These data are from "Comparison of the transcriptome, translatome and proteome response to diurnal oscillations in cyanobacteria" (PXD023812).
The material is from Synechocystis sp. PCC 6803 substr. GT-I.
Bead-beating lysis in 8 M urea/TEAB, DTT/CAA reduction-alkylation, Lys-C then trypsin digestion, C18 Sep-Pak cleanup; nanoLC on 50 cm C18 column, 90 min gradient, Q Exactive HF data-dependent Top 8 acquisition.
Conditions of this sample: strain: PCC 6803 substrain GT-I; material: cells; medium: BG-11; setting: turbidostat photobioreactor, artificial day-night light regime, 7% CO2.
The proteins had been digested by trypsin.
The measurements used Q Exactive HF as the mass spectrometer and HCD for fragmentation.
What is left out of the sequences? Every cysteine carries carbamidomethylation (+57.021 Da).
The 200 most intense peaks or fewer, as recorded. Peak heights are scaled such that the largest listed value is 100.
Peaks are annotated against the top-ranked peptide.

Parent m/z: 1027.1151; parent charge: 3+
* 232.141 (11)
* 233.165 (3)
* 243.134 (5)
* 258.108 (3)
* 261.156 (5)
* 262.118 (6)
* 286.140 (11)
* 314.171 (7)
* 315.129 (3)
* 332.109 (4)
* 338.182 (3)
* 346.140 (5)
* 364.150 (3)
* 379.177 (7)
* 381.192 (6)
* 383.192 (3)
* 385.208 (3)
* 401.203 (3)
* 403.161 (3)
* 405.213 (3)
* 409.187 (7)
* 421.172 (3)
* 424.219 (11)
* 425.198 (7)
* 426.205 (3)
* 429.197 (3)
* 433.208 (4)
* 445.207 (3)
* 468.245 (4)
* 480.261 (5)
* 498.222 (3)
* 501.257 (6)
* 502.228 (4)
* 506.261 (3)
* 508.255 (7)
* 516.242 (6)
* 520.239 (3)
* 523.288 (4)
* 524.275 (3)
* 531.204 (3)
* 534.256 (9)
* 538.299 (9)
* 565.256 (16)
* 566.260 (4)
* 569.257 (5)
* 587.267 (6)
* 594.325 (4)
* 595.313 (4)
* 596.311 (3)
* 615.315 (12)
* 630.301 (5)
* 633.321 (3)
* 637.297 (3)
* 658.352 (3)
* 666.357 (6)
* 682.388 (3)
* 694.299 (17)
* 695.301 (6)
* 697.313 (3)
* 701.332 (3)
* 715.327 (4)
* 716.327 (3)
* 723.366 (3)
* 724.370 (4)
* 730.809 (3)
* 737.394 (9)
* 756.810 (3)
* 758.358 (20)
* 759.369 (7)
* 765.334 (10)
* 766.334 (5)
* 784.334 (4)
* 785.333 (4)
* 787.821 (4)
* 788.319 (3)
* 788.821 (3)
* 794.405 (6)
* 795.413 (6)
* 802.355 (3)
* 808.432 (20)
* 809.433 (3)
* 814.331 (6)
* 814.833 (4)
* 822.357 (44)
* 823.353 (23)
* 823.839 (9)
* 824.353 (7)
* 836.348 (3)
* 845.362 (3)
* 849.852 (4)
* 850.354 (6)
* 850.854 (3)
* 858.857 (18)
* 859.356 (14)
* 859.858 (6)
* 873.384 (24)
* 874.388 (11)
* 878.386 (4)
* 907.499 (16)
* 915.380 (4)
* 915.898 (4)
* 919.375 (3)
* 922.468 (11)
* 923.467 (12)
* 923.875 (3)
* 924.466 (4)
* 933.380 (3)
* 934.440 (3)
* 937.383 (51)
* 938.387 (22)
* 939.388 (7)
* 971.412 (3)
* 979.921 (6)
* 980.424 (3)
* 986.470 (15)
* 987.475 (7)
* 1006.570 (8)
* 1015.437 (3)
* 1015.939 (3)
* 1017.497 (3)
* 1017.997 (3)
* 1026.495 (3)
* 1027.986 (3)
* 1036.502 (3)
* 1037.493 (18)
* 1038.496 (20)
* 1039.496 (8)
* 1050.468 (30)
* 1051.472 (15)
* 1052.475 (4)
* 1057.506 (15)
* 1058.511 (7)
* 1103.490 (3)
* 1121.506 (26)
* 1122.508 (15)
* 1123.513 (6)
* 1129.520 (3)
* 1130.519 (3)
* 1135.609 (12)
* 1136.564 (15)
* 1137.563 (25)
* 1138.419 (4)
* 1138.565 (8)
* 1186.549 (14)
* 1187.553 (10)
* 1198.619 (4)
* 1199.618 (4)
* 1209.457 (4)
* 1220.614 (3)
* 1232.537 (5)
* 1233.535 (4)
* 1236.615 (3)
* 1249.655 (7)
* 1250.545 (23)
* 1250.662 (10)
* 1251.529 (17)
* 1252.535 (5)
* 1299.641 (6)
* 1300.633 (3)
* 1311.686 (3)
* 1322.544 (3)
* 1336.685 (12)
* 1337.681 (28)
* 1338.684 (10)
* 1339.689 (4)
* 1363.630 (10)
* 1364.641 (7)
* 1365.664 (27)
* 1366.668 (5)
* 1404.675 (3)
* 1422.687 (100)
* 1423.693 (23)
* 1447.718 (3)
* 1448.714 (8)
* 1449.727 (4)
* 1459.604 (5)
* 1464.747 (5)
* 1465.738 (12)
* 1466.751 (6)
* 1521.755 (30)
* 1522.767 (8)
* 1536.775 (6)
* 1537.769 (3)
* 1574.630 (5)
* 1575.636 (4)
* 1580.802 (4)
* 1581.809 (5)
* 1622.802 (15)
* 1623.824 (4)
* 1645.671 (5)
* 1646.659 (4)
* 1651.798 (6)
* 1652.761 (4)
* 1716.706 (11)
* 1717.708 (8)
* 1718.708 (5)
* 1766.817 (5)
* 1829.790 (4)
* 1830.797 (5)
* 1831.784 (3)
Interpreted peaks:
232.14 → y2+
258.11 → internal DAA
262.12 → b3+
286.14 → internal LDG
314.17 → internal AIE
379.18 → y3+
381.19 → a4+
385.21 → internal AAIE
409.19 → b4+
429.20 → internal EALD
433.21 → internal GFVE
480.26 → a5+
501.26 → y4-CH4SO+
508.26 → b5+
565.26 → y4+
566.26 → y4+ M+1
630.30 → y5-CH4SO+
637.30 → b6+
694.30 → y5+
695.30 → y5+ M+1
701.33 → y6-CH4SO+
758.36 → y7-CH4SO+
765.33 → y6+
766.33 → y6+ M+1
784.33 → b7+
787.82 → b14++
788.32 → b14++ M+1
788.82 → b14++ M+2
802.36 → y15-NH3++
814.33 → b15-H2O++
814.83 → b15-H2O++ M+1
822.36 → y7+
823.35 → y7+ M+1
824.35 → y7+ M+2
849.85 → b16-H2O++
850.35 → b16-H2O++ M+1
850.85 → b16-H2O++ M+2
858.86 → b16++
859.36 → b16++ M+1
859.86 → b16++ M+2
873.38 → y8-CH4SO+
874.39 → y8-CH4SO+ M+1
919.38 → y8-H2O+
937.38 → y8+
938.39 → y8+ M+1
939.39 → y8+ M+2
971.41 → b18-NH3++
979.92 → b18++
980.42 → b18++ M+1
986.47 → y9-CH4SO+
987.48 → y9-CH4SO+ M+1
1015.44 → b19++
1015.94 → b19++ M+1
1050.47 → y9+
1051.47 → y9+ M+1
1052.48 → y9+ M+2
1057.51 → y10-CH4SO+
1058.51 → y10-CH4SO+ M+1
1103.49 → y10-H2O+
1121.51 → y10+
1122.51 → y10+ M+1
1123.51 → y10+ M+2
1186.55 → y11-CH4SO+
1187.55 → y11-CH4SO+ M+1
1232.54 → y11-H2O+
1233.54 → y11-H2O+ M+1
1250.55 → y11+
1299.64 → y12-CH4SO+
1300.63 → y12-CH4SO+ M+1
1363.63 → y12+
1364.64 → y12+ M+1
1459.60 → b13+
1574.63 → b14+
1575.64 → b14+ M+1
1645.67 → b15+
1716.71 → b16+
1717.71 → b16+ M+1
1718.71 → b16+ M+2
1829.79 → b17+
1830.80 → b17+ M+1
Top hit: GFGFVEM(+15.99)SSDKEEDAAIEALDGAEWM(+15.99)GR
Match probability: 99%
Formula: C131H195N33O49S2; Calculated monoisotopic mass: 3078.3223 Da; Precursor mass error: +0.4 ppm; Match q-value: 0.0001; From protein: RNA-binding protein (ssr1480, P73557); Protein positions: 43-70; Precursor neutral mass: 3078.323 Da